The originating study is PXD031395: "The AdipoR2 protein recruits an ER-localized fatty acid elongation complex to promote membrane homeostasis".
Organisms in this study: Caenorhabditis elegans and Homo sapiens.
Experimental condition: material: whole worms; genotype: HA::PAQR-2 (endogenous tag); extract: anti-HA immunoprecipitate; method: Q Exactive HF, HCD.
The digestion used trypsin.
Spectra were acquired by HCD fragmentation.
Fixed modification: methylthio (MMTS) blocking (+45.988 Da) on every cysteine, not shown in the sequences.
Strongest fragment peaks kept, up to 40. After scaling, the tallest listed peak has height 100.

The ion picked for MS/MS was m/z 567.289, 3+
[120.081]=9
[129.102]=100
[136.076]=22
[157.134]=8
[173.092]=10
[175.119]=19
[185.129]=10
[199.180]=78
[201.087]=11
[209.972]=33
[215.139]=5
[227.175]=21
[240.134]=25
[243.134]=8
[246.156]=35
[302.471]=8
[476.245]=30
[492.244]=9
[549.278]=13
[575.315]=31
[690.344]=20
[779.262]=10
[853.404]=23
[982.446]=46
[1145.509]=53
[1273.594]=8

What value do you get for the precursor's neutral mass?
Neutral mass = 3 × (m/z − 1.00728) = 1698.845 Da.

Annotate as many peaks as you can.
immonium Y at 136.076, int. LA-CO at 157.134, int. AE-CO at 173.092, y1 at 175.119, int. LA at 185.129, a2 at 199.180, int. AE at 201.087, b2 at 227.175, y2 at 246.156, y4 at 476.245, int. AEKY at 492.244, y5 at 575.315, y6 at 690.344, y7 at 853.404, y8 at 982.446, y9 at 1145.509, y10 at 1273.594

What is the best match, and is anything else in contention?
{"ILAEKYEYDVTEAR": 0.99}

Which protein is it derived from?
Elongation factor 2 (eef-2, P29691, Caenorhabditis elegans), residues 628 to 641.

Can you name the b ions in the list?
b2.

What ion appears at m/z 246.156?
m/z 246.156 is y2: the last 2 residues (AR), charge 1+.

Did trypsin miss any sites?
1 (after K5).